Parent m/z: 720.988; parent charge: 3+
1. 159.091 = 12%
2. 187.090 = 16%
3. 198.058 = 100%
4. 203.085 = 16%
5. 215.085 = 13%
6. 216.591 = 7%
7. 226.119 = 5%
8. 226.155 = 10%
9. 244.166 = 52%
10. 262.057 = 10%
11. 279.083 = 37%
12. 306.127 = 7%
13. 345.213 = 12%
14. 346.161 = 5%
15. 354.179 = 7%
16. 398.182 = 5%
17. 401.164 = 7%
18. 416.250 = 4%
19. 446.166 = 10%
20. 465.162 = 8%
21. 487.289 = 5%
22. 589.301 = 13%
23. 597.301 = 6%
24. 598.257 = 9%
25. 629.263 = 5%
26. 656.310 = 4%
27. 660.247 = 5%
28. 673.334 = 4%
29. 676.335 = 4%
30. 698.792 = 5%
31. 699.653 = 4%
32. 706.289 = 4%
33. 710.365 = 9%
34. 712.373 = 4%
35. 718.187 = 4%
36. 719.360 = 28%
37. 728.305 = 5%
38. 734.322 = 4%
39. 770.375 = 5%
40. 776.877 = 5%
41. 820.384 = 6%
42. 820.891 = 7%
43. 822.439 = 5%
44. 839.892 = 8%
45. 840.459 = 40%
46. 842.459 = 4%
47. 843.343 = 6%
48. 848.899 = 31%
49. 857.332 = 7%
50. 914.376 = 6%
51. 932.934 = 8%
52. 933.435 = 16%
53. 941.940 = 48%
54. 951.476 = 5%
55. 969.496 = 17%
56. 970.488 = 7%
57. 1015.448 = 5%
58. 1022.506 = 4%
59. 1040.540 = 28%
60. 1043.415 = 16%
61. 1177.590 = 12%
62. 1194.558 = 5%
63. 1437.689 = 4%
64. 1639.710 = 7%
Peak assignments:
ion	m/z
y2	244.166
y3	345.213
y4	416.250
y5	487.289
y8	840.459
y9	969.496
y10	1040.540
y11	1177.590
y11(2+)	589.301
y13(2+)	719.360
y14(2+)	776.877
y15(2+)	820.384
y16(2+)	848.899
y17(2+)	941.940
y18(2+)	1015.448
b2	279.083
b3	465.162
y2-H2O	226.155
y8-H2O	822.439
y16-H2O(2+)	839.892
y17-H2O(2+)	932.934
y17-NH3(2+)	933.435
b2-CH4SO	215.085
b3-CH4SO	401.164
b6-CH4SO	660.247
precursor-CH4SO(3+)	699.653
internal PQ	226.119
internal PQQ	354.179
internal PYH	398.182
internal WGSD	446.166
internal PQQAAT	597.301
imm. W	159.091
y15(2+) M+1	820.891
Putative IDs:
* MM(+15.99)WGSDPYHAEPQQAATPK: fairly confident
* M(+15.99)MWGSDPYHAEPQQAATPK: doubtful
Same sequence; the site is what is uncertain.
Intensity explained: 61%
Backbone bonds with an ion: 14 of 18
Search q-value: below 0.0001
From protein: Protein PRRC2C (Prrc2c, Q3TLH4)
Organism: Mus musculus
Observed mass: 2159.942 Da

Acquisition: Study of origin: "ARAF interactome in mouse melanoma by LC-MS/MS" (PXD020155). The sample analysed here came from Mus musculus. The sample: strain: NRAS-mutated mouse melanoma cells; material: cultured melanoma cells; medium: HAM F-12 with 10% fetal bovine serum; extract: anti-ARAF immunoprecipitation, on-bead tryptic digest. Peptides were generated by digestion with trypsin. These are HCD spectra acquired on Q Exactive HF-X.